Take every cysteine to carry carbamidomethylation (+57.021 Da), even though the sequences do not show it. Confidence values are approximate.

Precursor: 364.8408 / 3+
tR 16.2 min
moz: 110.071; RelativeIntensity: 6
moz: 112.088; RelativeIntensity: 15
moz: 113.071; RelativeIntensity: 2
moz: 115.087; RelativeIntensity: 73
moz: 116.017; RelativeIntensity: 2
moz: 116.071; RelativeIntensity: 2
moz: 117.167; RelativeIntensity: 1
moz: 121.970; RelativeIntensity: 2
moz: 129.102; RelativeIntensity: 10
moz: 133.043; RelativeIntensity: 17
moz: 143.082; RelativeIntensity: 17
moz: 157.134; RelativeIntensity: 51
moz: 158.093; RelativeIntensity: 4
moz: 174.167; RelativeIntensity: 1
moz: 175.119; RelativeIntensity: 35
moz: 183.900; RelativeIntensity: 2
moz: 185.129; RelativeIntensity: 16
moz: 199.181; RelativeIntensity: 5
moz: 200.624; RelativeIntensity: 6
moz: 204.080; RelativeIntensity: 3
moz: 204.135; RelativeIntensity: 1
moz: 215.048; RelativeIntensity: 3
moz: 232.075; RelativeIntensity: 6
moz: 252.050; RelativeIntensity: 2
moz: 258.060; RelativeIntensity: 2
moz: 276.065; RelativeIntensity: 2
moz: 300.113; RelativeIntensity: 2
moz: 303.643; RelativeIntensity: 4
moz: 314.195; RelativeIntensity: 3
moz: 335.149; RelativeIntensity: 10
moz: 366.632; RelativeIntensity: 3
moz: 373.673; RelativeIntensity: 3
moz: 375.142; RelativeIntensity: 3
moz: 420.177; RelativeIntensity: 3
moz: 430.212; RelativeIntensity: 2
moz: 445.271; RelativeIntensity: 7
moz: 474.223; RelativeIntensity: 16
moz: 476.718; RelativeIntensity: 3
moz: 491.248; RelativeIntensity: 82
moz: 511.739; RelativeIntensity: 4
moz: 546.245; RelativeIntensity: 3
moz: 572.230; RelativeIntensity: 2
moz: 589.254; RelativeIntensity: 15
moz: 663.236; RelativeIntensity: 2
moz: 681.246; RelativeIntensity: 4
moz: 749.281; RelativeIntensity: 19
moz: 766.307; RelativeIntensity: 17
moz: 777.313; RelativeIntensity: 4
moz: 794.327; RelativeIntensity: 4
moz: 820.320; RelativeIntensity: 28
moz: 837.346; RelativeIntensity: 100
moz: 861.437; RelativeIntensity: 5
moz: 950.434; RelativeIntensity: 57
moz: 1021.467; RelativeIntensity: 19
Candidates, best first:
  AAIACDCRR 99%
Elemental formula: C41H73N17O14S2 | Backbone bonds with an ion: 7 of 8 | From protein: Phospho-sugar mutase (pgcA, A0A0B7H150) | Position in protein: 95-103 | Observed mass: 1091.501 Da
Identified fragments: 175.119: y1, 491.248: y3, 303.643: y4 2+, 766.307: y5, 837.346: y6, 950.434: y7, 1021.467: y8, 143.082: b2, 158.093: y1-NH3, 314.195: y2-NH3, 474.223: y3-NH3, 589.254: y4-NH3, 749.281: y5-NH3, 375.142: y5-NH3 2+, 820.320: y6-NH3, 115.087: a2, 157.134: internal AI-CO, 185.129: internal AI, 204.080: internal AC-CO, 232.075: internal AC, 276.065: internal CD, 112.088: immonium R-NH3, 133.043: immonium C(cam)

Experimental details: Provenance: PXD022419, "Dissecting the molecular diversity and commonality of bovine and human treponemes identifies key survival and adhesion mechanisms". The sample: material: cell pellet. enzyme=trypsin. Which instrument? Q Exactive.